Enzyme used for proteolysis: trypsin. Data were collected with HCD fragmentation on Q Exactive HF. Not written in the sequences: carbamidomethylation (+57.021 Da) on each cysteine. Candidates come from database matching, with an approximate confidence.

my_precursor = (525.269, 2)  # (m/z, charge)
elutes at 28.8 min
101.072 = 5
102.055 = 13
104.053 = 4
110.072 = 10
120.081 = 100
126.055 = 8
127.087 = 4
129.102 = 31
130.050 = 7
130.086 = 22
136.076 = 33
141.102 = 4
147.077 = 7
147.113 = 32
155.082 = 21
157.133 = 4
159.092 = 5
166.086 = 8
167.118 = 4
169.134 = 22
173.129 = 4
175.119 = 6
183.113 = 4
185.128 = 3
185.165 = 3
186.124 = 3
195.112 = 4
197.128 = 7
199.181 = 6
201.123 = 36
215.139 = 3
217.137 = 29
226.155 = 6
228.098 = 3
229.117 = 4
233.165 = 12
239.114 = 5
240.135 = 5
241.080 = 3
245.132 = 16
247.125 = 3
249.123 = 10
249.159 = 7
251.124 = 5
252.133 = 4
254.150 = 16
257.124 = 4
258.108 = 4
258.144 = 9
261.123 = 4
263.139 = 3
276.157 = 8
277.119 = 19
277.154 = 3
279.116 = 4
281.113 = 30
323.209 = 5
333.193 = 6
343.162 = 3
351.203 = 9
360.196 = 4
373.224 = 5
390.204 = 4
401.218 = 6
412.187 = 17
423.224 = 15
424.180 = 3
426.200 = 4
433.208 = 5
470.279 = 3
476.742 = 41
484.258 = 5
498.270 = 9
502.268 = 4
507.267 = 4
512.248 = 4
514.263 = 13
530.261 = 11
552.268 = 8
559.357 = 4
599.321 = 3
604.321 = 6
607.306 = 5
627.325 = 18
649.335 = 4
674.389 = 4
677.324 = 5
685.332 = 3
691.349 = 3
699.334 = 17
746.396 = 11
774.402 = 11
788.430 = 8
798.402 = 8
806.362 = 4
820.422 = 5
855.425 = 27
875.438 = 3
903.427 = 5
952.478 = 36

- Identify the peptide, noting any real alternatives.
  PPGVFEFEK (prob. 0.99)

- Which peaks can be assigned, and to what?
  y1 +K 147.113 | y2 +E 276.157 | y3 +F 423.224 | y4 +E 552.268 | y5 +F 699.334 | y6 +V 798.402 | y7 +G 855.425 | y8 +P 952.478 | y8++ 476.742 | b2 +PP 195.112 | b3 +G 252.133 | b4 +V 351.203 | b5 +F 498.270 | b8 +EFE 903.427 | y1-H2O 129.102 | y1-NH3 130.086 | y2-H2O 258.144 | b4-H2O 333.193 | a2 167.118 | a4 323.209 | a5 470.279 | internal-PGV 254.150 | internal-PGVF 401.218 | internal-GVFE 433.208 | internal-PGVFE 530.261 | E immonium 102.055 | F immonium 120.081

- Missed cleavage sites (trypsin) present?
  None were missed.

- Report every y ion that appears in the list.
  y1, y2, y3, y4, y5, y6, y7 and y8.